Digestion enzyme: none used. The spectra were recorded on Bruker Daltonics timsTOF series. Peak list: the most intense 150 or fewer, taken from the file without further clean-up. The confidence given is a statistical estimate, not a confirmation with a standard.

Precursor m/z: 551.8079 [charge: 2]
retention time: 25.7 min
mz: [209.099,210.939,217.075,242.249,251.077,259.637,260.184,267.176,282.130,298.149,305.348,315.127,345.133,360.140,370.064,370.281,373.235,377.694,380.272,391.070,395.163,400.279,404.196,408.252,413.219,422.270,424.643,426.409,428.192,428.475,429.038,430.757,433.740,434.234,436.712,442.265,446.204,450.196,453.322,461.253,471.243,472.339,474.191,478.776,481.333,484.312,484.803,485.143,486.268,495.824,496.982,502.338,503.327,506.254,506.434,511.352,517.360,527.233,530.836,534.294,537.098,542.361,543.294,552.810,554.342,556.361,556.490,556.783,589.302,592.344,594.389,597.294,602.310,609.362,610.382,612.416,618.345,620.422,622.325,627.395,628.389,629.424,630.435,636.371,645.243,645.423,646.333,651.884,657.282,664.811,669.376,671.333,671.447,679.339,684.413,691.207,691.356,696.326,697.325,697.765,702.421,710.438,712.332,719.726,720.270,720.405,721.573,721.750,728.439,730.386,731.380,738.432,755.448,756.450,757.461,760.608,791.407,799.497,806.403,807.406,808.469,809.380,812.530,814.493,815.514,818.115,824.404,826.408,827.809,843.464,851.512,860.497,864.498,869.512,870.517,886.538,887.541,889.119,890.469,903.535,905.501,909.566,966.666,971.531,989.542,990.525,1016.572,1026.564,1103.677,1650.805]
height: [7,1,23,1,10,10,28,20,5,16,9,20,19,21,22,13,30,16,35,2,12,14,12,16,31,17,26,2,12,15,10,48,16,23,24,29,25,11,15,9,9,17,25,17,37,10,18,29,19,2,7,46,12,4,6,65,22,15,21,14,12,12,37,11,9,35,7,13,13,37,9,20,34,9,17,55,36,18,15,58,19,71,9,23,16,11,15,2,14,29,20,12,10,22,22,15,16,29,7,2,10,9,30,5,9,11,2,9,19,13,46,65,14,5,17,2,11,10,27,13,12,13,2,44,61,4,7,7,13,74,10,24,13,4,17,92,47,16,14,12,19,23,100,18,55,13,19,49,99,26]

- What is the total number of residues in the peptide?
  Length: 9 residues.

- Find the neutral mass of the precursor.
  Neutral mass = 2 × (m/z − 1.00728) = 1101.601 Da.

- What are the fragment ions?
  886.54  y7
843.46  b7
629.42  y5
815.51  y6
612.42  y5-NH3
887.54  y7 13C
543.29  precursor-NH3 2+
556.36  int. WKKI
602.31  b5
413.22  b7-H2O 2+
373.24  y3
446.20  a4
474.19  b4
217.08  b2
486.27  b8 2+
971.53  b8
408.25  y6 2+
730.39  b6
370.28  int. KKI
484.31  y4-NH3
630.44  y5 13C
826.41  b7-NH3
869.51  y7-NH3

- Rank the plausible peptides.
  SEAWKKIQL - very strong

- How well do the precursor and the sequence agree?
  The m/z calculates to 551.8164, so the error is -15.4 ppm.

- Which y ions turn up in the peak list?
  y3, y5, y6 and y7.

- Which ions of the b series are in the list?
  b2, b4, b5, b6, b7 and b8.

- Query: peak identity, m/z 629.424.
  The ion y5 gives the peak at m/z 629.424; it corresponds to the last 5 residues (KKIQL), charge 1+.